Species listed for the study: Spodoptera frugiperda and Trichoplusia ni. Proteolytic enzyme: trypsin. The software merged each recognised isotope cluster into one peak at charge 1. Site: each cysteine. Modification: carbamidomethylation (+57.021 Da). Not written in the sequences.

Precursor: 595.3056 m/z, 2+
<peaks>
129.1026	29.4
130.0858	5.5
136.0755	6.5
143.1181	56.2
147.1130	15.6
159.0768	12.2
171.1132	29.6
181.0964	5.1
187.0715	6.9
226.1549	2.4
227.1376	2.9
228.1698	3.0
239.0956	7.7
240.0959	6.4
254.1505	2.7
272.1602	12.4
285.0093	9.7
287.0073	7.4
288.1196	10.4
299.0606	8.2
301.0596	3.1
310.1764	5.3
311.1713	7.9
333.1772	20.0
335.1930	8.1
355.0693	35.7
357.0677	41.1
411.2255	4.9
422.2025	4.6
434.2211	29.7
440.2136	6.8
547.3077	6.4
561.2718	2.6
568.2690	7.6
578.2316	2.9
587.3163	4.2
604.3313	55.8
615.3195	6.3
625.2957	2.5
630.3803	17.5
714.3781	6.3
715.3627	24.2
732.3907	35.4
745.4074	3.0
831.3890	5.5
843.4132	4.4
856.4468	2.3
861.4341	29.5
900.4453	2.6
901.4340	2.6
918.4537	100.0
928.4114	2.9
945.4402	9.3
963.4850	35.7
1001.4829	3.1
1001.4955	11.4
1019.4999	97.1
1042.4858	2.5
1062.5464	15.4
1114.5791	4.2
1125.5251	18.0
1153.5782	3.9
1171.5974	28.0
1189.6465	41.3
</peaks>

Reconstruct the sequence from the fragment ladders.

The precursor appears at m/z 595.3056 with charge 2+; its neutral mass is 1188.597 Da.

Series: y; read from: C-terminus; start: water plus a proton (19.018):
y1 147.1130: +128.0952 = K
y 333.1772: +186.0642 = a gap (could be W, or A + D, or E + G, in either order)
y 434.2211: +101.0439 = T
y 547.3077: +113.0866 = L/I
y 604.3313: +57.0236 = G
y 732.3907: +128.0594 = Q
y 861.4341: +129.0434 = E
y 918.4537: +57.0196 = G
y 1019.4999: +101.0462 = T
Going from the last y ion to the whole peptide (MH+): 170.10 = a gap (could be A + V, or G + L/I, in either order)

The b series goes from the N-terminus, and its starting value is a proton (1.007):
b2 171.1132: +170.1059 = a gap (could be A + V, or G + L/I, in either order)
b3 272.1602: +101.0470 = T

So far the sequence reads <gap 170.1059>TGEQGLT<gap 186.0642>K, with masses in place of the unread parts. L = Leu or Ile.

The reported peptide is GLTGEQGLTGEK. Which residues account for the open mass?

GL weighs 170.106, for the gap of 170.1059.
GE weighs 186.064, for the gap of 186.0642.
Whole peptide: calculated 1188.599 Da, measured 1188.597.

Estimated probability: 0.99
Fragment annotation:
y1-H2O: 129.1026
y1-NH3: 130.0858
a2: 143.1181
y1: 147.1130
TG internal: 159.0768
b2: 171.1132
GE internal: 187.0715
b3-H2O: 254.1505
b3: 272.1602
TGE internal: 288.1196
b4-H2O: 311.1713
y3: 333.1772
y4: 434.2211
b5-H2O: 440.2136
y5: 547.3077
b6-H2O: 568.2690
y6: 604.3313
b7-H2O: 625.2957
y7-H2O: 714.3781
y7-NH3: 715.3627
y7: 732.3907
y8-H2O: 843.4132
y8: 861.4341
y9-H2O: 900.4453
y9-NH3: 901.4340
y9: 918.4537
y10-H2O: 1001.4955
y10: 1019.4999
y11-H2O: 1114.5791